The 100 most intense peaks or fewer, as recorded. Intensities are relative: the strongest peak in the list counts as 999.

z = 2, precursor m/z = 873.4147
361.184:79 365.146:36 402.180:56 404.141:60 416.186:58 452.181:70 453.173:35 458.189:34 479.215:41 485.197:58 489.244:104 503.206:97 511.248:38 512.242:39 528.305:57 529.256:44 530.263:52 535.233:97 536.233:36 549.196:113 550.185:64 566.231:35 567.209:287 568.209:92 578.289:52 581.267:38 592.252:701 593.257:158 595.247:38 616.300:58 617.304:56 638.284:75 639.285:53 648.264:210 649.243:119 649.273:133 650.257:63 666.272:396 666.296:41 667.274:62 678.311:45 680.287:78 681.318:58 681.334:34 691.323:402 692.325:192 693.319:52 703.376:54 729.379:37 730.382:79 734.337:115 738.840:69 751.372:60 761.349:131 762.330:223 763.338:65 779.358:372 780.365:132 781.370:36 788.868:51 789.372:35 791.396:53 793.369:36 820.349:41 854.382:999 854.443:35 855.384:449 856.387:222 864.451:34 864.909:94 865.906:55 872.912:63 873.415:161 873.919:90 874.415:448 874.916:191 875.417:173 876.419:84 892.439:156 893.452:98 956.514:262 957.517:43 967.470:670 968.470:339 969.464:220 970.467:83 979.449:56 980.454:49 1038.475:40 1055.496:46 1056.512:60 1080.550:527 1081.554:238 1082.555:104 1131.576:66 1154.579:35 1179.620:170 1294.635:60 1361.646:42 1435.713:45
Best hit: YSNSDVIIYVGC(pam)GER 0.99
PTMs: propionamide on C12 | Elemental formula: C75H116N20O26S | Theoretical neutral mass: 1744.8090 Da | Explained intensity: 67% | Cleavages seen: 10 of 14 | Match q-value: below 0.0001
Assignments:
y3	361.184
b3	365.146
internal-SNSD	404.141
b4	452.181
y4	535.233
y4 13C	536.233
b5-H2O	549.196
b5-NH3	550.185
b5	567.209
b5 13C	568.209
y5	592.252
y5 13C	593.257
b6-H2O	648.264
b6-NH3	649.243
b6-H2O 13C	649.273
b6	666.272
b6 13C	667.274
y6	691.323
y6 13C	692.325
b7-H2O	761.349
b7-NH3	762.330
b7-NH3 13C	763.338
b7	779.358
b7 13C	780.365
b7 13C2	781.370
y7	854.382
y7 13C	855.384
y7 13C2	856.387
a8	864.451
prec-NH3++	864.909
prec++	873.415
prec++ 13C	873.919
b8	892.439
y8	967.470
y8 13C	968.470
b9-NH3	1038.475
b9	1055.496
y9	1080.550
y9 13C	1081.554
y9 13C2	1082.555
b10	1154.579
y10	1179.620
y11	1294.635

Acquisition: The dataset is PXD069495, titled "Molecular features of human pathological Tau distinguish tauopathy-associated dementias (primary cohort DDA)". This one is from Homo sapiens. Proteins were subjected to digestion with trypsin. Acquired on timsTOF Pro.